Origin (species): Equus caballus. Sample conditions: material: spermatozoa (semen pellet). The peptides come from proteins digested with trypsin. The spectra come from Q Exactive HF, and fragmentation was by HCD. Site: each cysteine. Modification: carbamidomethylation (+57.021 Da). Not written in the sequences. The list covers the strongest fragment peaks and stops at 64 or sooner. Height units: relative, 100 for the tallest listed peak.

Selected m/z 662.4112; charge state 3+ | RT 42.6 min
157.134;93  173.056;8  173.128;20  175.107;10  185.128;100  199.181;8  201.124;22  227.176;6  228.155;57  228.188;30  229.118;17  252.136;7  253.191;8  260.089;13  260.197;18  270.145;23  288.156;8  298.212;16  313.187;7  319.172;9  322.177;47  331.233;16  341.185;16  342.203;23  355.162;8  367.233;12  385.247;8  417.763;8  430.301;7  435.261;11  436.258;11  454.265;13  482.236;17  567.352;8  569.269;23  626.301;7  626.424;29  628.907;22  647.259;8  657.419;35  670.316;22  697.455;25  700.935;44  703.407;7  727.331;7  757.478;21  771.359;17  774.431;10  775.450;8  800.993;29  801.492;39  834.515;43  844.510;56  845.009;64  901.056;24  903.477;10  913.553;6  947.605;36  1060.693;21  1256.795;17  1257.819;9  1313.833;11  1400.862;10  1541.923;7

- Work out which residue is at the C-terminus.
  K (lysine).

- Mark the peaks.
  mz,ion
260.20,y2
331.23,y3
430.30,y4
626.42,y6
697.46,y7
834.52,y8
417.76,y8++
947.61,y9
1060.69,y10
628.91,y12++
1313.83,y13
657.42,y13++
1400.86,y14
700.94,y14++
757.48,y15++
800.99,y16++
844.51,y17++
901.06,y18++
185.13,b2
298.21,b3
385.25,b4
367.23,b4-H2O
454.27,b5-H2O
567.35,b6-H2O
157.13,a2
173.13,internal LS-CO
199.18,internal LL-CO
201.12,internal LS
227.18,internal LL
270.15,internal LSS-H2O
288.16,internal LSS
341.19,internal SGPV
801.49,y16++ iso1
845.01,y17++ iso1

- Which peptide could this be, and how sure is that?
  ALLSSLSGPVLLHAPVVALK - 0.99

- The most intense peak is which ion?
  m/z 185.128 is identified as b2, representing the first 2 residues (AL), charge 1+.